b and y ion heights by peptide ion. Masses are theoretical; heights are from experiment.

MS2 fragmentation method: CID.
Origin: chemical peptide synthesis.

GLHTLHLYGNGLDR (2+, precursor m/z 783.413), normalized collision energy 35
	290.146:8 <y2>
	308.172:7 <b3>
	403.230:1 <y3>
	409.219:9 <b4>
	460.251:5 <y4>
	522.303:16 <b5>
	574.294:5 <y5>
	629.831:3 <y11^2>
	631.316:37 <y6>
	659.362:16 <b6>
	696.357:1 <b13^2>
	698.360:39 <y12^2>
	754.902:12 <y13^2>
	772.446:33 <b7>
	794.379:51 <y7>
	907.463:45 <y8>
	935.510:18 <b8>
	992.531:4 <b9>
	1044.522:100 <y9>
	1106.574:4 <b10>
	1157.606:30 <y10>
	1163.596:2 <b11>
	1258.654:26 <y11>
	1276.680:2 <b12>
	1391.707:18 <b13>

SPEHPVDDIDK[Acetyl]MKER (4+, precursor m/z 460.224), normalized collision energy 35
	175.119:5 <y1>
	185.092:9 <b2>
	226.100:4 <b4^2>
	245.139:4 <y5^3>
	274.627:2 <b5^2>
	304.162:4 <y2>
	314.135:2 <b3>
	324.161:6 <b6^2>
	359.518:4 <y8^3>
	367.205:13 <y5^2>
	381.674:8 <b7^2>
	424.718:12 <y6^2>
	425.867:2 <b11^3>
	432.257:17 <y3>
	451.194:63 <b4>
	463.234:3 <y11^3>
	481.260:30 <y7^2>
	495.730:2 <b9^2>
	508.921:20 <y12^3>
	512.245:3 <b13^3>
	538.774:21 <y8^2>
	548.246:2 <b5>
	551.935:57 <y13^3>
	553.243:9 <b10^2>
	555.259:10 <b14^3>
	563.297:2 <y4>
	584.286:100 <y14^3>
	596.287:96 <y9^2>
	638.296:2 <b11^2>
	645.822:18 <y10^2>
	647.315:5 <b6>
	694.348:58 <y11^2>
	733.403:3 <y5>
	762.342:6 <b7>
	832.385:1 <b14^2>
	848.429:2 <y6>
	877.369:3 <b8>
	1105.480:1 <b10>

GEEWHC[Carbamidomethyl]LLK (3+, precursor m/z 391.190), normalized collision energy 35
	187.071:17 <b2>
	316.114:2 <b3>
	335.689:6 <y5^2>
	373.281:7 <y3>
	428.729:17 <y6^2>
	493.250:100 <y7^2>
	513.229:1 <b8^2>
	533.312:2 <y4>
	557.771:1 <y8^2>
	670.370:1 <y5>

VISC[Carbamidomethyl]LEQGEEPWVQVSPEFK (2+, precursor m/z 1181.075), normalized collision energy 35
	460.222:2 <b4>
	520.277:28 <y4>
	573.307:3 <b5>
	607.309:41 <y5>
	608.822:2 <y10^2>
	702.349:4 <b6>
	706.377:10 <y6>
	830.408:7 <b7>
	834.436:58 <y7>
	887.429:4 <b8>
	933.504:18 <y8>
	1016.472:16 <b9>
	1031.483:3 <y17^2>
	1074.999:13 <y18^2>
	1119.583:2 <y9>
	1131.541:2 <y19^2>
	1145.514:57 <b10>
	1216.636:100 <y10>
	1345.679:28 <y11>
	1428.646:10 <b12>
	1474.721:6 <y12>
	1527.715:41 <b13>
	1531.743:25 <y13>
	1655.773:8 <b14>
	1659.801:9 <y14>
	1754.842:36 <b15>
	1788.844:5 <y15>
	1841.874:22 <b16>